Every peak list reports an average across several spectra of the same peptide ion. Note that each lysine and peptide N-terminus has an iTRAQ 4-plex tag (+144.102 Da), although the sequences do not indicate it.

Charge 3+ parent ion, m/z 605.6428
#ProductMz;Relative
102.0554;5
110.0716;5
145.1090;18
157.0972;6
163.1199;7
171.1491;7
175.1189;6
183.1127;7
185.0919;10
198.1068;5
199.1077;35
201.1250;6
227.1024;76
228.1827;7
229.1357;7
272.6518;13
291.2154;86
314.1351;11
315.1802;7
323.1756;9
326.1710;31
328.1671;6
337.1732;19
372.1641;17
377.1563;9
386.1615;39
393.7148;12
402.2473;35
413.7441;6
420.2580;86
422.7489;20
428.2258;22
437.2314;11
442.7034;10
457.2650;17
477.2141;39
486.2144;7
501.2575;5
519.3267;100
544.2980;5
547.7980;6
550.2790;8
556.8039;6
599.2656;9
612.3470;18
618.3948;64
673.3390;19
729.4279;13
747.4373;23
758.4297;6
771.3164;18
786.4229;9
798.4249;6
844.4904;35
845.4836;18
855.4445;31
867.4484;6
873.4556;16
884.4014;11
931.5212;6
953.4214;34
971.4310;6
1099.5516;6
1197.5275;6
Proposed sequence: RSS[Phospho]SELSPEVVEK [0.65]; or RS[Phospho]SSELSPEVVEK [0.25]; or RSSS[Phospho]ELSPEVVEK [0.05]
Positional isomers that this scan does not fully resolve.
From protein: Serine/arginine repetitive matrix protein 2 (Srrm2, Q8BTI8)
Residues: 1337-1349
Species: Mus musculus
Ions assigned (top candidate): 102.0554 (immonium E) | 145.1090 (cleaved tag) | 157.0972 (internal SP-CO) | 183.1127 (internal LS-H2O) | 185.0919 (internal SP) | 199.1077 (internal PE-CO) | 201.1250 (internal LS) | 227.1024 (internal PE) | 229.1357 (b3-H3PO4^2) | 272.6518 (b4-H3PO4^2) | 291.2154 (y1) | 314.1351 (internal SPE) | 326.1710 (internal PEV) | 337.1732 (b5-H3PO4^2) | 377.1563 (b5-H2O^2) | 386.1615 (b5^2) | 393.7148 (b6-H3PO4^2) | 402.2473 (y2-H2O) | 413.7441 (y6-H2O^2) | 420.2580 (y2) | 422.7489 (y6^2) | 437.2314 (b7-H3PO4^2) | 442.7034 (b6^2) | 457.2650 (b3-H3PO4) | 477.2141 (b7-H2O^2) | 486.2144 (b7^2) | 519.3267 (y3) | 544.2980 (b4-H3PO4) | 550.2790 (b9-H3PO4^2) | 599.2656 (b9^2) | 618.3948 (y4) | 673.3390 (b5-H3PO4) | 729.4279 (y5-H2O) | 747.4373 (y5) | 771.3164 (b5) | 786.4229 (b6-H3PO4) | 844.4904 (y6) | 845.4836 (y6 M+1) | 873.4556 (b7-H3PO4) | 884.4014 (b6) | 931.5212 (y7) | 953.4214 (b7-H2O) | 971.4310 (b7) | 1099.5516 (b9-H3PO4) | 1197.5275 (b9)

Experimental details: The material is from Mus musculus. Fragmentation technique: HCD.